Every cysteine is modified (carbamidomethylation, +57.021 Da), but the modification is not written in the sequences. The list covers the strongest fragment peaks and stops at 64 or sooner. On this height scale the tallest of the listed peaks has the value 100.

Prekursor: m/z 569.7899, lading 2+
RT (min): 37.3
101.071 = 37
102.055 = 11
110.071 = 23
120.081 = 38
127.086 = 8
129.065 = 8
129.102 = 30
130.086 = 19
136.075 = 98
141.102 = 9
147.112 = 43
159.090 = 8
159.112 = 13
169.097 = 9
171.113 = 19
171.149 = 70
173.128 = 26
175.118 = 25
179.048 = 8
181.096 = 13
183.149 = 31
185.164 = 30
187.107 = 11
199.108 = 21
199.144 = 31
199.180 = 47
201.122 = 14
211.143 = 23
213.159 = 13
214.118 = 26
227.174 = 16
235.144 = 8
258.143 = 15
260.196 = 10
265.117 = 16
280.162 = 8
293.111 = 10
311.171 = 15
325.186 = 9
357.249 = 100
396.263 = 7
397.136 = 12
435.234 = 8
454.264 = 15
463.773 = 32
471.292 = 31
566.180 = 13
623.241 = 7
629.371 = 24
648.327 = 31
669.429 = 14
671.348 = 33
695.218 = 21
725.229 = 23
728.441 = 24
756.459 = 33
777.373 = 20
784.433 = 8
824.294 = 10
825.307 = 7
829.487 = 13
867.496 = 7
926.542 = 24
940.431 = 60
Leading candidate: VVYEGWMVR
Assignment confidence: 98%
Modified residues: none
Chemical formula: C53H79N13O13S
Monoisotopic mass: 1137.5641 Da
Error: +1.0 ppm
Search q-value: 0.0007
Residues the ladder does not order: G5-V8
Annotated peaks: 102.055: imm E, 136.075: imm Y, 159.090: imm W, 171.149: a2, 175.118: y1, 199.144: b2, 648.327: y5, 777.373: y6, 940.431: y7

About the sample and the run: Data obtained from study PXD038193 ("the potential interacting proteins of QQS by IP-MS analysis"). The sample comes from Arabidopsis thaliana. Sample conditions: material: anthers; time: flower stage 12-15; genotype: QQS overexpression (35S:QQS-GFP); extract: anti-GFP immunoprecipitation. Protease for the digest: trypsin. Instrument = LTQ; fragmentation = HCD.